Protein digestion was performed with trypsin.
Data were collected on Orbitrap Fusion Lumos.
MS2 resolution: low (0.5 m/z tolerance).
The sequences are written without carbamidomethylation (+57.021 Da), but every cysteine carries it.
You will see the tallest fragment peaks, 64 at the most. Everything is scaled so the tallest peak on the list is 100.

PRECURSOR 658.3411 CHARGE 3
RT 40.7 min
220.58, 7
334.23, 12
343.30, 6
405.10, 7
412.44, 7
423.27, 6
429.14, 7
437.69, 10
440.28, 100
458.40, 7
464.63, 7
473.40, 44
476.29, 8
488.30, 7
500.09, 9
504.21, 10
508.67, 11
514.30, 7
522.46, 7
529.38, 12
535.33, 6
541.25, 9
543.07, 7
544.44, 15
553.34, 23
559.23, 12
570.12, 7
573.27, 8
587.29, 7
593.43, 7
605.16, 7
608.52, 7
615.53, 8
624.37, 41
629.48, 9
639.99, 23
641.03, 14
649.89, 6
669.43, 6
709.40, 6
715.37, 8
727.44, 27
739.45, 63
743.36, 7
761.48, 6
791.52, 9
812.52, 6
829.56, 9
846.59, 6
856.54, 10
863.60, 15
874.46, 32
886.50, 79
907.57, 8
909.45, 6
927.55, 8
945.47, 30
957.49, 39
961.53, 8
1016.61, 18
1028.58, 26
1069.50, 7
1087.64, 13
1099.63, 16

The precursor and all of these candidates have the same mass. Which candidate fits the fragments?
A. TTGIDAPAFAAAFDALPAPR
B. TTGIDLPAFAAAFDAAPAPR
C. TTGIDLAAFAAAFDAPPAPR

A, peptide TTGIDAPAFAAAFDALPAPR.

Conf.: 99%
Annotated peaks:
* 343.30 = y3+
* 423.27 = y4-NH3+
* 440.28 = y4+
* 473.40 = b10++
* 488.30 = b5+
* 508.67 = b11++
* 541.25 = b6-H2O+
* 544.44 = b12++
* 553.34 = y5+
* 559.23 = b6+
* 624.37 = y6+
* 709.40 = b8-H2O+
* 727.44 = b8+
* 739.45 = y7+
* 743.36 = y15++
* 874.46 = b9+
* 886.50 = y8+
* 927.55 = y19-H2O++ or b10-H2O+
* 945.47 = b10+
* 957.49 = y9+
* 1016.61 = b11+
* 1028.58 = y10+
* 1087.64 = b12+
* 1099.63 = y11+